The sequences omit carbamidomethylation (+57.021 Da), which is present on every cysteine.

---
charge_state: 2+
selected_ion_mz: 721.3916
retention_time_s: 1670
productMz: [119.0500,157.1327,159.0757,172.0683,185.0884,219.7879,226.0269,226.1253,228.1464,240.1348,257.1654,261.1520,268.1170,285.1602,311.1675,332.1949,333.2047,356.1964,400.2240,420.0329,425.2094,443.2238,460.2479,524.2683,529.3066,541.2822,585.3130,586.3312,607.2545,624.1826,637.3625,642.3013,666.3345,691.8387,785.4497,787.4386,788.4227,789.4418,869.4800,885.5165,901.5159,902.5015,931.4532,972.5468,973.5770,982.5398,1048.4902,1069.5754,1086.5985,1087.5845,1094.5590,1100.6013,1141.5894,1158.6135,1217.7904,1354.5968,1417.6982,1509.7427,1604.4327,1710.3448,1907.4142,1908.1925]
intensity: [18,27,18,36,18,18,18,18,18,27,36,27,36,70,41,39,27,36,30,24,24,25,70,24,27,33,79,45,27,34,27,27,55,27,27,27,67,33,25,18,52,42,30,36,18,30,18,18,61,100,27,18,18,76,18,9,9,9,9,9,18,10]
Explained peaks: y2 +NK = 261.1520; y3 +A = 332.1949; y4 +Q = 460.2479; y7 +NTI = 788.4227; y8 +I = 901.5159; y9 +A = 972.5468; y10 +N = 1086.5985; b2 +GN = 172.0683; b3 +I = 285.1602; b4 +A = 356.1964; b6 +NA = 541.2822; b10 = 982.5398; y4-NH3 = 443.2238; y10-NH3 = 1069.5754; a3 = 257.1654; AINT internal = 400.2240
Peptide: GNIANAINTIQANK
Estimated confidence: confident
Could also be: nothing close
Error: +0.1 ppm
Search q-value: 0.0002

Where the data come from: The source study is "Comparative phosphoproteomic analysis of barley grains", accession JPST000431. Recorded for this sample: organism: Hordeum vulgare; material: seed embryo; extract: phosphopeptide enrichment (HAMMOC). The digest was prepared with trypsin. Instrument = TripleTOF 5600.